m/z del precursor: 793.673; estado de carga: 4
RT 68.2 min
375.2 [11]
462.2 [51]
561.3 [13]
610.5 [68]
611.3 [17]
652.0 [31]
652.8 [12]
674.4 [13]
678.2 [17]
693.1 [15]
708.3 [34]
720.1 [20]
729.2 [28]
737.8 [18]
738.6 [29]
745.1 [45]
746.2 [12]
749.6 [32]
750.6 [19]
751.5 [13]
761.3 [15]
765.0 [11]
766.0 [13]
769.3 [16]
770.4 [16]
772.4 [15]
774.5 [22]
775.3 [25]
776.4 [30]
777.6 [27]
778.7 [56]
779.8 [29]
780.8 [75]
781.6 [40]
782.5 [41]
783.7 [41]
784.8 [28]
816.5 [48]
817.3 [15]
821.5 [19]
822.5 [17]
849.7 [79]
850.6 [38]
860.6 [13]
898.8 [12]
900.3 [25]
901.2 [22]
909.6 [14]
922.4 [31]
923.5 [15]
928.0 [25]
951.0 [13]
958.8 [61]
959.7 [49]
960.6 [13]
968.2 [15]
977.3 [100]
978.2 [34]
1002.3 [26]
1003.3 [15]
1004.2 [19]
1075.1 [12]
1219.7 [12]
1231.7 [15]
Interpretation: ILANKYHNLFGLLAEPGTPSITLNDSSTGK
Probability: 90%
Modifications: none
Cleavages seen: 9 of 29
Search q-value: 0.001
Protein match: Glucosaminidase domain-containing protein (lytG, R4Z8D7)
Position in protein: 83-112
Protein's organism: Streptococcus agalactiae
Neutral mass: 3170.663 Da
What each peak is:
375.2 [11] [y4-NH3]
462.2 [51] [none]
561.3 [13] [none]
610.5 [68] [y12^2]
611.3 [17] [none]
652.0 [31] [b18^3]
652.8 [12] [none]
674.4 [13] [none]
678.2 [17] [none]
693.1 [15] [b12^2]
708.3 [34] [y7]
720.1 [20] [none]
729.2 [28] [none]
737.8 [18] [y15^2]
738.6 [29] [none]
745.1 [45] [none]
746.2 [12] [none]
749.6 [32] [b13^2]
750.6 [19] [none]
751.5 [13] [none]
761.3 [15] [none]
765.0 [11] [none]
766.0 [13] [none]
769.3 [16] [none]
770.4 [16] [none]
772.4 [15] [none]
774.5 [22] [none]
775.3 [25] [none]
776.4 [30] [none]
777.6 [27] [none]
778.7 [56] [none]
779.8 [29] [none]
780.8 [75] [none]
781.6 [40] [none]
782.5 [41] [none]
783.7 [41] [none]
784.8 [28] [none]
816.5 [48] [none]
817.3 [15] [none]
821.5 [19] [y8]
822.5 [17] [none]
849.7 [79] [b15^2]
850.6 [38] [none]
860.6 [13] [none]
898.8 [12] [none]
900.3 [25] [none]
901.2 [22] [none]
909.6 [14] [none]
922.4 [31] [y9]
923.5 [15] [y9 iso1]
928.0 [25] [none]
951.0 [13] [y19^2]
958.8 [61] [y27^3]
959.7 [49] [none]
960.6 [13] [none]
968.2 [15] [b18-H2O^2]
977.3 [100] [b18^2]
978.2 [34] [none]
1002.3 [26] [none]
1003.3 [15] [none]
1004.2 [19] [none]
1075.1 [12] [none]
1219.7 [12] [y12]
1231.7 [15] [none]

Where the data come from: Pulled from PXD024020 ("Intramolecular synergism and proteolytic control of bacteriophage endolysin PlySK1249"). Species in the dataset: Streptococcus agalactiae FSL S3-026 and Streptococcus dysgalactiae subsp. equisimilis SK1249. Digestion enzyme: trypsin. MS2 resolution: low (0.5 m/z tolerance).